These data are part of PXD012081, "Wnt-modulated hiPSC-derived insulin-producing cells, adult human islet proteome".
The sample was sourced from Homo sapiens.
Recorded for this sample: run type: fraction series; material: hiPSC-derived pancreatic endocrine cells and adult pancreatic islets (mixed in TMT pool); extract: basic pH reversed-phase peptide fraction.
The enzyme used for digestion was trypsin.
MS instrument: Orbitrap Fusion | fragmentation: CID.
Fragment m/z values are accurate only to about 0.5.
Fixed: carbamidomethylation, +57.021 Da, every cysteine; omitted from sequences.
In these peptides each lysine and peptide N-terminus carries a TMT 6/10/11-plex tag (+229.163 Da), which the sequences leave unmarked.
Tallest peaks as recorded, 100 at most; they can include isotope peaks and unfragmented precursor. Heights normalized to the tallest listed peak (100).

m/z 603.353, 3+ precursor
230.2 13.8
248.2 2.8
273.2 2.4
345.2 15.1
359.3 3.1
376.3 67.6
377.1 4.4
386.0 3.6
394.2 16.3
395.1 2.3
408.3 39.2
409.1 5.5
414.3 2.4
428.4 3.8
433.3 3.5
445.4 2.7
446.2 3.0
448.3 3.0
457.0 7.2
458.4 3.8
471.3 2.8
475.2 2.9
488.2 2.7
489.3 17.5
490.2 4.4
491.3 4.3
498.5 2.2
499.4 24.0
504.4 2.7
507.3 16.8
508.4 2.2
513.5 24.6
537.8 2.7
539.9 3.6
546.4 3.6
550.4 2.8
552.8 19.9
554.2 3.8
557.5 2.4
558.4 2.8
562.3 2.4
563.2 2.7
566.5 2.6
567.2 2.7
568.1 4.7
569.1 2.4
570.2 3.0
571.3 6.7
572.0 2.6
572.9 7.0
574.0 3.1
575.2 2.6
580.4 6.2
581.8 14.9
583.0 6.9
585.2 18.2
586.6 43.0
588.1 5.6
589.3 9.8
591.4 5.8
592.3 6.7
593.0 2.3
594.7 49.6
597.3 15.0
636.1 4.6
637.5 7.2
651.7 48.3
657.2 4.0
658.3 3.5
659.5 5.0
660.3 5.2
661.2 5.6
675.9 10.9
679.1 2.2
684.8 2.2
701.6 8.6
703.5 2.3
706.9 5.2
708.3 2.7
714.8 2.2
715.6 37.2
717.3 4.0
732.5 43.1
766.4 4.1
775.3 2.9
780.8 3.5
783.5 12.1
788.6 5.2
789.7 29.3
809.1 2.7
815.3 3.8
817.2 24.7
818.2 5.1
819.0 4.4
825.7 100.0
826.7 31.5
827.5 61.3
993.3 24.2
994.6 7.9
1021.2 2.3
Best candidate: DLKPIFEQFGR - toss-up, 50% or DLKPLFEQFGR - toss-up, 50%
Mass alone cannot separate the I and L versions.
Peaks accounted for (top candidate): 345.2 b1; 408.3 b3++; 458.4 b2; 489.3 y4-H2O; 507.3 y4; 508.4 y4 iso1; 513.5 b5++; 586.6 b6++; 597.3 parent-H2O+++; 651.7 b7++; 675.9 y9++; 715.6 b8++; 732.5 y10++; 783.5 y6; 993.3 y8